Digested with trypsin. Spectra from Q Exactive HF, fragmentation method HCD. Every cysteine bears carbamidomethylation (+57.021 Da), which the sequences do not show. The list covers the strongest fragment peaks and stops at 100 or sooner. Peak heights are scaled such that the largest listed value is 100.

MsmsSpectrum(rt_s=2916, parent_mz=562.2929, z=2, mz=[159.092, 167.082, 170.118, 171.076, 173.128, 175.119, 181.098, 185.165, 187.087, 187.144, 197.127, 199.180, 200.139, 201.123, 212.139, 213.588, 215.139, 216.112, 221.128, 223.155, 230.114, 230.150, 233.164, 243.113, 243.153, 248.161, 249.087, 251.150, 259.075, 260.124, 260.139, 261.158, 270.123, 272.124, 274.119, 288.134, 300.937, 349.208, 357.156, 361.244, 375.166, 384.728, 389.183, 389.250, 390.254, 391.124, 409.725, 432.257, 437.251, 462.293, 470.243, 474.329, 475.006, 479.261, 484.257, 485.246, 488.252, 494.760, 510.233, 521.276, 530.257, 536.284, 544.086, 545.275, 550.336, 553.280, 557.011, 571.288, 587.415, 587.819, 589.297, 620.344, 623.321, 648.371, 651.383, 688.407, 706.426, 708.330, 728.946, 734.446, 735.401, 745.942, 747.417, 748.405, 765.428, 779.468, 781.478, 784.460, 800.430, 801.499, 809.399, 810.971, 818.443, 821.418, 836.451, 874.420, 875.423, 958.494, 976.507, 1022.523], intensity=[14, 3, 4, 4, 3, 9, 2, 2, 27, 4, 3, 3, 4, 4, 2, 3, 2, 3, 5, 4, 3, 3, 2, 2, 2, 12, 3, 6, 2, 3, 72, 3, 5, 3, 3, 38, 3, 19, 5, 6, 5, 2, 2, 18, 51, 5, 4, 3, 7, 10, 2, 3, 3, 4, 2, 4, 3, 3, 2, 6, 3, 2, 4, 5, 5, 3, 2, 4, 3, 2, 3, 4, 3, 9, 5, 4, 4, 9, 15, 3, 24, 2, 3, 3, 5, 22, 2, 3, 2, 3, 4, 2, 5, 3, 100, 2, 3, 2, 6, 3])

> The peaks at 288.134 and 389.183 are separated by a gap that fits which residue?
The observed gap, 101.049, agrees with the residue mass of threonine (T), 101.048.

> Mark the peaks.
248.161 = y2 | 349.208 = y3 | 462.293 = y4 | 648.371 = y5 | 735.401 = y6 | 836.451 = y7 | 1022.523 = y8 | 288.134 = b2 | 389.183 = b3 | 230.150 = y2-H2O | 818.443 = y7-H2O | 409.725 = y7-H2O^2 | 270.123 = b2-H2O | 260.139 = a2 | 187.144 = internal LT-CO | 197.127 = internal LT-H2O | 215.139 = internal LT | 274.119 = internal SW | 357.156 = internal WTS-H2O | 375.166 = internal WTS | 488.252 = internal TSWL | 159.092 = immonium W

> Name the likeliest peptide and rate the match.
TWTSWLTTK (very high)